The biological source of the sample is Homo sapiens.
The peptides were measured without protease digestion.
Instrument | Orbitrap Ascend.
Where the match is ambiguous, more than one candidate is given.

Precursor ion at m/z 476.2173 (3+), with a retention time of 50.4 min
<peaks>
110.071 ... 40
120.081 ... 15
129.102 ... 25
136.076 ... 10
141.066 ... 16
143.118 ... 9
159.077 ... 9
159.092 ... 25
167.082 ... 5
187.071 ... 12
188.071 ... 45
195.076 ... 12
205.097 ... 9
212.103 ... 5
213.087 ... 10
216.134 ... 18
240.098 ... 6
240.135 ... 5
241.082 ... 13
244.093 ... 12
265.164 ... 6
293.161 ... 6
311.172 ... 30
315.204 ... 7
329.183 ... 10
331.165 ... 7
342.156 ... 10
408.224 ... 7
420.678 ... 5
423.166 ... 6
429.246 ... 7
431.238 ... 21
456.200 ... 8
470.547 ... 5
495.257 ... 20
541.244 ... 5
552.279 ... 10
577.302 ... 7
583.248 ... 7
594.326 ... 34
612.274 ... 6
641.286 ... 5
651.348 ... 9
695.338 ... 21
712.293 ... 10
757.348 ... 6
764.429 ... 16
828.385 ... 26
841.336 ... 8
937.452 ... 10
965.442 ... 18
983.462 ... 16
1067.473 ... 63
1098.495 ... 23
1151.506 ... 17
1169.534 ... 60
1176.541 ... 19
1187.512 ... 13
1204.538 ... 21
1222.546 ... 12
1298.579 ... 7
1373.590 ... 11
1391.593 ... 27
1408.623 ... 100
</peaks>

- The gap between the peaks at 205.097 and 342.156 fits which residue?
  Spacing 137.059 -> histidine (H), residue mass 137.059.

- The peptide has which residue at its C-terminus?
  Tryptophan [W].

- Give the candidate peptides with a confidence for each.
  QEADREELNHW (99%)

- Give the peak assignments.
  imm. H 110.071 | imm. W 159.092 | y_1 205.097 | b_2-H2O 240.098 | b_2-NH3 241.082 | y_2 342.156 | b_7-H2O 2+ 420.678 | y_3 456.200 | y_8-NH3 2+ 541.244 | b_5-NH3 583.248 | b_6-NH3 712.293 | b_7-NH3 841.336 | y_7 983.462 | b_9-H2O 1067.473 | y_8 1098.495 | y_9 1169.534 | b_10-H2O 1204.538 | b_10 1222.546 | y_10 1298.579

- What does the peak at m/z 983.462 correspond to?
  m/z 983.462: y_7, the last 7 residues (REELNHW), charge 1+.

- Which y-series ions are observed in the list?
  y1, y2, y3, y7, y8, y9 and y10.

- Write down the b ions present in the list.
  b10.

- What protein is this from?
  Protein CBFA2T3 (CBFA2T3, O75081), residues 424 to 434.